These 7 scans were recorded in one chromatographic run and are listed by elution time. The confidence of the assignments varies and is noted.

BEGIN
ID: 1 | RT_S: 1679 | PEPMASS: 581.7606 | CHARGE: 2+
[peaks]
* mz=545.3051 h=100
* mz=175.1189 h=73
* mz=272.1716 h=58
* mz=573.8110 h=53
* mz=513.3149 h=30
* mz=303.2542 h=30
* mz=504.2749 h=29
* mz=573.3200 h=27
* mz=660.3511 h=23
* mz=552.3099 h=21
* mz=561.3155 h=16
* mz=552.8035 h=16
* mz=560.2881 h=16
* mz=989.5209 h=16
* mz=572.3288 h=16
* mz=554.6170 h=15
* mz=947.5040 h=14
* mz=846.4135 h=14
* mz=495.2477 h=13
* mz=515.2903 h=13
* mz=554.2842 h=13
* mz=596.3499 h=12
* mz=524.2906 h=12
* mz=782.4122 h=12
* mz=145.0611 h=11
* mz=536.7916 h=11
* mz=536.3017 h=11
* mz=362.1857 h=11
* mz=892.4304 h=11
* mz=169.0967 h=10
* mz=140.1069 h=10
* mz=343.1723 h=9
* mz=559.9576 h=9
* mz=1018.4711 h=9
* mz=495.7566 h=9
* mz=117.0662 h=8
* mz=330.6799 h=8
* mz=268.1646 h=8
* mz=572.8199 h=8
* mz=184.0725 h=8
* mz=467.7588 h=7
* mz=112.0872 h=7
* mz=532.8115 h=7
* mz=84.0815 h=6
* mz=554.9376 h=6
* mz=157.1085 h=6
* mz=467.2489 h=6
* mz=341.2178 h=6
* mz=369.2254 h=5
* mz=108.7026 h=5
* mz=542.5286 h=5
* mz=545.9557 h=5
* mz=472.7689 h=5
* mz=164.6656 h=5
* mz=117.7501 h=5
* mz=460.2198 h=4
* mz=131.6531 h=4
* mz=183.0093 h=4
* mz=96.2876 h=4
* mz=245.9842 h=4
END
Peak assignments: {"y1": 175.12, "y2": 272.17, "y4": 513.31, "y5": 660.35, "y5 2+": 330.68, "y7": 846.41, "y9": 1018.47, "b2": 145.06, "y1-H2O": 157.11, "y5-CH4SO": 596.35, "y7-CH4SO": 782.41, "b3-H2O": 184.07, "a2": 117.07, "imm R-NH3": 112.09}
Possible sequences:
1. GSGDGEM[Oxidation]GK[Propionyl]PR	90%
Stretches of unproven order: G1-S2, G3-D4, G5-E6, G8-K9

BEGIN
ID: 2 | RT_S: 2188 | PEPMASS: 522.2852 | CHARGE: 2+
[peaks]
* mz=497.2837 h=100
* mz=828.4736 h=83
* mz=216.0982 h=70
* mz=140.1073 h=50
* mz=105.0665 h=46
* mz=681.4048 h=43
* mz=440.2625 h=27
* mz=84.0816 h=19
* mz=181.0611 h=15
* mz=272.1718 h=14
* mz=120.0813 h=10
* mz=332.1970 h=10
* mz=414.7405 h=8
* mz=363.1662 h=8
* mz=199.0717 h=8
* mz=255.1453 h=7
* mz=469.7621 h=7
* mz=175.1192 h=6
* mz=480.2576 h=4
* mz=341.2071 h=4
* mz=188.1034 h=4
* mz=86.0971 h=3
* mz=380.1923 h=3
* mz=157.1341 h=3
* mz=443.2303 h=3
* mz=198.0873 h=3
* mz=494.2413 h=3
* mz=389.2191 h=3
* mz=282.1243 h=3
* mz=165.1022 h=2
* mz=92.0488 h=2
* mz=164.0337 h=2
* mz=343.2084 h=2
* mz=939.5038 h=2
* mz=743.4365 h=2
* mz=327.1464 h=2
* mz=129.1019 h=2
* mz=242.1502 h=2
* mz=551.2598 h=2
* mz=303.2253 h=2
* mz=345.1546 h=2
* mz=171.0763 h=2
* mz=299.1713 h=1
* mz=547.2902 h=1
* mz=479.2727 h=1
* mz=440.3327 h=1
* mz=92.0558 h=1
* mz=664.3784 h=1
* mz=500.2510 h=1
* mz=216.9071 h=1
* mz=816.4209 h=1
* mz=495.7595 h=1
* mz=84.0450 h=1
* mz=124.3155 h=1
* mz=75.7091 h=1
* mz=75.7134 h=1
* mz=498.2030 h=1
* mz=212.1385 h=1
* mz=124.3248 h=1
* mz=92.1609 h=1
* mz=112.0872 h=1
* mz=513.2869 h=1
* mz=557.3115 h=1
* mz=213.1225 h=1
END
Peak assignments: {"y1": 175.12, "y2": 272.17, "y3": 343.21, "y4": 440.26, "y5": 497.28, "y6": 681.40, "y6 2+": 341.21, "y7": 828.47, "y7 2+": 414.74, "b2": 216.10, "b3": 363.17, "b4": 547.29, "y2-NH3": 255.15, "y5-NH3": 480.26, "y6-NH3": 664.38, "y8-NH3": 939.50, "b2-H2O": 198.09, "b2-NH3": 199.07, "b3-H2O": 345.15, "a2": 188.10, "int. K[Propionyl]G": 242.15, "int. FK[Propionyl]": 332.20, "int. FK[Propionyl]G": 389.22, "imm Q-NH3": 84.05, "imm R-NH3": 112.09, "imm F": 120.08}
Possible sequences:
1. SQFK[Propionyl]GPAPR	90%
Stretches of unproven order: S1-Q2

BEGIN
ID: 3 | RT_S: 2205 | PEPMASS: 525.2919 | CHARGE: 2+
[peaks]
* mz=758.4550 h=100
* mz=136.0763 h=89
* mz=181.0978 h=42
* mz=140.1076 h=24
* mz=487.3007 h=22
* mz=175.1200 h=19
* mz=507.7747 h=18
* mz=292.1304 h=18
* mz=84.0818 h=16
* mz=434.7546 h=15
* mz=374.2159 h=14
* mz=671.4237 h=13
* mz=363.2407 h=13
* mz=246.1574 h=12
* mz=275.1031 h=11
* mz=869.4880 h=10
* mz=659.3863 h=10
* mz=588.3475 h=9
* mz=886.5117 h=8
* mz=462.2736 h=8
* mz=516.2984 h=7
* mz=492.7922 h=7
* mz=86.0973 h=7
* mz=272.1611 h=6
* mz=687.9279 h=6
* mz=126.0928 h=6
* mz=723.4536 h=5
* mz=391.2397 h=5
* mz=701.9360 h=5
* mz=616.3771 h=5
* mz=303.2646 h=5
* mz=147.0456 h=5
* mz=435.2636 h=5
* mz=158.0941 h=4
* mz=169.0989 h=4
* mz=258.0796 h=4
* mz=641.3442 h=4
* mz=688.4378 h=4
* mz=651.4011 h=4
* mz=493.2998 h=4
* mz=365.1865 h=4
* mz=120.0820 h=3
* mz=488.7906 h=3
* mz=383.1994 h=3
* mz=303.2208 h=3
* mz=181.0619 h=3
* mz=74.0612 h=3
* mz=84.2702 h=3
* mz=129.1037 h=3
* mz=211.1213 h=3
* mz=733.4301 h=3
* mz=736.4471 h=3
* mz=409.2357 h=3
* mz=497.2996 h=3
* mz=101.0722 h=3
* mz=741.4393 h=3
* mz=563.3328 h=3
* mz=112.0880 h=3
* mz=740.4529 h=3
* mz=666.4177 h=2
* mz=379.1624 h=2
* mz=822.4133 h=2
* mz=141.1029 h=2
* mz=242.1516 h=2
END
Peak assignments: {"y1": 175.12, "y2": 246.16, "y3": 374.22, "y4": 487.30, "y5": 671.42, "y6": 758.46, "y7": 886.51, "b2": 292.13, "b3": 379.16, "y1-NH3": 158.09, "y7-NH3": 869.49, "y7-H2O 2+": 434.75, "b2-NH3": 275.10, "int. LQ": 242.15, "int. SK[Propionyl]": 272.16, "imm L/I": 86.10, "imm Q": 101.07, "imm R-NH3": 112.09, "imm Y": 136.08}
Possible sequences:
1. YQSK[Propionyl]LQAR	90%
Stretches of unproven order: none

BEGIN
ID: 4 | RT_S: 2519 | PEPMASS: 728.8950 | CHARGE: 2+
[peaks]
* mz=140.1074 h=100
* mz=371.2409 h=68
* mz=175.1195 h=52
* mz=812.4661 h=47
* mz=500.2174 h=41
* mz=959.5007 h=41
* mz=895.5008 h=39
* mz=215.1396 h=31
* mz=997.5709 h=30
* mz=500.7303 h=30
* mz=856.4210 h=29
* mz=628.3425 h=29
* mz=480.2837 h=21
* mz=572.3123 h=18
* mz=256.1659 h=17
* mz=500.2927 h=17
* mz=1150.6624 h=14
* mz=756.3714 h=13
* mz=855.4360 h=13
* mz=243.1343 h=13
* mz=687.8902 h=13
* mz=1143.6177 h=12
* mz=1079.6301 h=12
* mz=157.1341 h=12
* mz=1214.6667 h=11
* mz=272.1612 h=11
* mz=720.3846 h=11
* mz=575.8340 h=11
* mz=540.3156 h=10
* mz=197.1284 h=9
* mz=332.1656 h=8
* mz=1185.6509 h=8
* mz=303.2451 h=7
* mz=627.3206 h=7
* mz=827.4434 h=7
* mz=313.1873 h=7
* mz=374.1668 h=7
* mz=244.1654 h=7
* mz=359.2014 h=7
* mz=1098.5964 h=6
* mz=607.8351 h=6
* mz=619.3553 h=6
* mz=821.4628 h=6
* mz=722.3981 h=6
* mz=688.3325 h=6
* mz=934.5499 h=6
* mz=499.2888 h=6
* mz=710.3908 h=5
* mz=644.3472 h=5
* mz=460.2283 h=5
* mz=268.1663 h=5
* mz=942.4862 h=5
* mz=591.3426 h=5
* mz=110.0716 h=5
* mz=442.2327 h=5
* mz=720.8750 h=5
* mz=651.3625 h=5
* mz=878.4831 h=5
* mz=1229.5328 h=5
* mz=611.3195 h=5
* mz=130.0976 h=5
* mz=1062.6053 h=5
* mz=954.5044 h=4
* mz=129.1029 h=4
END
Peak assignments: {"y1": 175.12, "y3": 371.24, "y5": 628.34, "y6": 812.47, "y7": 959.50, "y8": 1143.62, "y8 2+": 572.31, "y9": 1214.67, "y9 2+": 607.84, "b2": 243.13, "y5-NH3": 611.32, "y7-CH4SO": 895.50, "y8-CH4SO": 1079.63, "y8-CH4SO 2+": 540.32, "y9-CH4SO": 1150.66, "y9-CH4SO 2+": 575.83, "b4-H2O": 480.28, "b5-H2O": 627.32, "a2": 215.14, "p-NH3 2+": 720.38, "int. PV": 197.13, "int. AK[Propionyl]": 256.17, "int. K[Propionyl]Q": 313.19, "int. K[Propionyl]M[Oxidation]": 332.17, "int. K[Propionyl]QE": 442.23, "int. K[Propionyl]M[Oxidation]K[Propionyl]Q": 644.35}
Possible sequences:
1. ELAK[Propionyl]M[Oxidation]K[Propionyl]QEPVR	90%
Stretches of unproven order: E1-L2, Q7-E8, P9-V10

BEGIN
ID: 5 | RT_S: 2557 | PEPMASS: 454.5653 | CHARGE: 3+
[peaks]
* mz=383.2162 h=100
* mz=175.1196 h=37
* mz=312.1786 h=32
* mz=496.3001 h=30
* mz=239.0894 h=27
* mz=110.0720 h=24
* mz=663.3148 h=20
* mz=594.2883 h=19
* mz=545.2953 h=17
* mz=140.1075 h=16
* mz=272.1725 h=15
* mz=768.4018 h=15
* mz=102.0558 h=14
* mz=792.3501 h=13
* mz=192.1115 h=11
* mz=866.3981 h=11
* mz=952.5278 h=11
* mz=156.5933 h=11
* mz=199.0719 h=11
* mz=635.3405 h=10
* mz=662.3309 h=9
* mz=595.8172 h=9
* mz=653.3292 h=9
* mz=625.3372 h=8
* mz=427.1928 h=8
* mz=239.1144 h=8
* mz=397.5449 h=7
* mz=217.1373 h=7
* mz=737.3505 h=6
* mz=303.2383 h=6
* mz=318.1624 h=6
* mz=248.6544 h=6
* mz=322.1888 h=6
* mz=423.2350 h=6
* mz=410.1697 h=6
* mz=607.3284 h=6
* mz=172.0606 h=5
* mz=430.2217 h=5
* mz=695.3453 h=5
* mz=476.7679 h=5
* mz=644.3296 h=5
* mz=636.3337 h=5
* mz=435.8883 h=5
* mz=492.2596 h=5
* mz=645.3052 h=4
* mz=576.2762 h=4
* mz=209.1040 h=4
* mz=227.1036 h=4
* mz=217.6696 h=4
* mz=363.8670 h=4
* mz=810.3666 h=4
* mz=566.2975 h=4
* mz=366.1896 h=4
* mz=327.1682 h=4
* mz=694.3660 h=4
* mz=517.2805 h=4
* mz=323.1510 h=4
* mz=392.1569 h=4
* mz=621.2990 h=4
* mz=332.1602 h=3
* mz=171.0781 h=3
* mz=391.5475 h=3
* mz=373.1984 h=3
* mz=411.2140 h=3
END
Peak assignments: -
Possible sequences: no peptide assigned

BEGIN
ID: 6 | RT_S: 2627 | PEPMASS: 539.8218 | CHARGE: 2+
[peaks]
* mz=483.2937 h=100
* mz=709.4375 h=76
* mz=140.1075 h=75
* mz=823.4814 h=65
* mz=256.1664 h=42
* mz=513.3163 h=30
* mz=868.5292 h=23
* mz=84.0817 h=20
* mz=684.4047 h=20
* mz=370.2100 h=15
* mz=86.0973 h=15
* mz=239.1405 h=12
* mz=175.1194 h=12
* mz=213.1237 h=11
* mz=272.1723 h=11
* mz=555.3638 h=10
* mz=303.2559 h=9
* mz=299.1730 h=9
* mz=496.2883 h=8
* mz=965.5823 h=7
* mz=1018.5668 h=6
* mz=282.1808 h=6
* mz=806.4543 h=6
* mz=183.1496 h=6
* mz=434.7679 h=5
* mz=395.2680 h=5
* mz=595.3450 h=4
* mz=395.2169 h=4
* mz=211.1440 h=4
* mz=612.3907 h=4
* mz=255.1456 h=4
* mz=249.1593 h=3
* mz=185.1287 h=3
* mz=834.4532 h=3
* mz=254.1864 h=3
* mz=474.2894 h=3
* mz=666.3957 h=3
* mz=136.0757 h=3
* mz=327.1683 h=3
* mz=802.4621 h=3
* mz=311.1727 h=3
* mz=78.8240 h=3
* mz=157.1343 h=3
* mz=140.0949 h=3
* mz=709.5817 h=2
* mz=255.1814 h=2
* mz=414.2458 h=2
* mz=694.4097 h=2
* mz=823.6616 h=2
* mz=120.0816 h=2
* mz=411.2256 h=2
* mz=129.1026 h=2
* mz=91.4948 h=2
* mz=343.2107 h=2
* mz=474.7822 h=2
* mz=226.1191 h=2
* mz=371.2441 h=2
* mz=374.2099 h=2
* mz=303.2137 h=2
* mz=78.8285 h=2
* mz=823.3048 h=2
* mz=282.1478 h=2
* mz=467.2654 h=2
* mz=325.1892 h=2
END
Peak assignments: {"y1": 175.12, "y4": 513.32, "y5": 612.39, "y6": 709.44, "y7": 823.48, "b2": 256.17, "b3": 370.21, "b4": 467.27, "y4-NH3": 496.29, "y7-NH3": 806.45, "b2-NH3": 239.14, "int. PQ": 226.12, "int. K[Propionyl]N": 299.17, "int. NPV": 311.17, "int. VPQ": 325.19, "imm L/I": 86.10}
Possible sequences:
1. AK[Propionyl]NPVPQLR	90%
Stretches of unproven order: A1-K2, P6-L8

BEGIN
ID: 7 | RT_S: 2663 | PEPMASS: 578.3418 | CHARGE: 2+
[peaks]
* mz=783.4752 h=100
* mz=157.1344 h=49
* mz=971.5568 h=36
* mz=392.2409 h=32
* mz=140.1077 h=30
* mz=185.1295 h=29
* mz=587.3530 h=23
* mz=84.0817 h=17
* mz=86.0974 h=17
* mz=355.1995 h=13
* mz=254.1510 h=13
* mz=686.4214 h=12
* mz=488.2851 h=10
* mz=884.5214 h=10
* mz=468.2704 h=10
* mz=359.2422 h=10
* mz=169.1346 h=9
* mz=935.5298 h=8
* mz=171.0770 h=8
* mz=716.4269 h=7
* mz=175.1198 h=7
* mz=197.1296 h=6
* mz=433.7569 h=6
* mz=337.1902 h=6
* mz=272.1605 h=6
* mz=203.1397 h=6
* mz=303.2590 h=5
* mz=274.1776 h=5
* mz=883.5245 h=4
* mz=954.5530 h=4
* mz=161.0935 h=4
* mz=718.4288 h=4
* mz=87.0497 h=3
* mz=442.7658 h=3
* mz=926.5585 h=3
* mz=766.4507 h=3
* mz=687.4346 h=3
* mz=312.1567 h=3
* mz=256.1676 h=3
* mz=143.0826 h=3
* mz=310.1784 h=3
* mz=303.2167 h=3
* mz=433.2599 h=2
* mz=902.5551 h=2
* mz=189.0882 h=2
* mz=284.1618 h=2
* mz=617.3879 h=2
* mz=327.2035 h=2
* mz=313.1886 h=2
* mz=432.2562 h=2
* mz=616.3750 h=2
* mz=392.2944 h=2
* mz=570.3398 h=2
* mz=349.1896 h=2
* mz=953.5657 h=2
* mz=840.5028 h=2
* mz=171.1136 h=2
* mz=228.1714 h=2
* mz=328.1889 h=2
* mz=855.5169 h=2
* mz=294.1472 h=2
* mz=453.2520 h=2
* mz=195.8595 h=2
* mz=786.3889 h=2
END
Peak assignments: {"y1": 175.12, "y2": 359.24, "y3": 488.29, "y4": 587.35, "y5": 686.42, "y6": 783.48, "y6 2+": 392.24, "y7": 884.52, "y7 2+": 442.77, "y8": 971.56, "b2": 185.13, "b3": 272.16, "y6-NH3": 766.45, "y7-H2O 2+": 433.76, "b3-H2O": 254.15, "b4-H2O": 355.20, "a2": 157.13, "int. ST-CO": 161.09, "int. PV-CO": 169.13, "int. ST-H2O": 171.08, "int. ST": 189.09, "int. PV": 197.13, "int. VVE-H2O": 310.18, "int. VVE": 328.19, "imm L/I": 86.10}
Possible sequences:
1. ALSTPVVEK[Propionyl]R	90%
Stretches of unproven order: A1-L2

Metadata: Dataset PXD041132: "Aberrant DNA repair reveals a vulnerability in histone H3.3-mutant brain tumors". The biological source of the sample is Homo sapiens. Peptides were generated by digestion with trypsin. Which instrument and fragmentation? Q Exactive HF and HCD.